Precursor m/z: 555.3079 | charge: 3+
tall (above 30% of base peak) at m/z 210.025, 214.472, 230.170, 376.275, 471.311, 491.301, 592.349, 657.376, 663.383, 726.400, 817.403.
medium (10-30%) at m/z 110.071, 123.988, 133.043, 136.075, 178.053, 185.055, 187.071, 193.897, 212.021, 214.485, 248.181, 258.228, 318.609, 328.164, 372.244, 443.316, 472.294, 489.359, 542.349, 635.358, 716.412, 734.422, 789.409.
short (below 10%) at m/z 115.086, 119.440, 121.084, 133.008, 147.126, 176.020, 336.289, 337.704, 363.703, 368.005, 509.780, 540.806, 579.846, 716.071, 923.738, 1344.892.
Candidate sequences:
  [TMT6plex]-AAVADC[Carbamidomethyl]LAATDK[TMT6plex], 99%
Mods: a TMT 6/10/11-plex tag on the N-terminus, carbamidomethylation on C6 and a TMT 6/10/11-plex tag on K12
Formula: C65[13C]8H124N16[15N]2O23S
Matched intensity: 52%
Bond coverage: 10 of 11
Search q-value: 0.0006
Precursor neutral mass: 1662.902 Da
Stretches of unproven order: A1-A2
Annotated peaks:
mz,ion
376.28,y1
230.17,whole tag
471.31,b3
657.38,b5
817.40,b6
663.38,y4
491.30,y2
592.35,y3
542.35,b4
372.24,b2
734.42,y5
133.04,imm C(cam)
443.32,a3
716.41,y5-H2O
789.41,a6
187.07,AD internal

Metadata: Proteins were subjected to digestion with trypsin.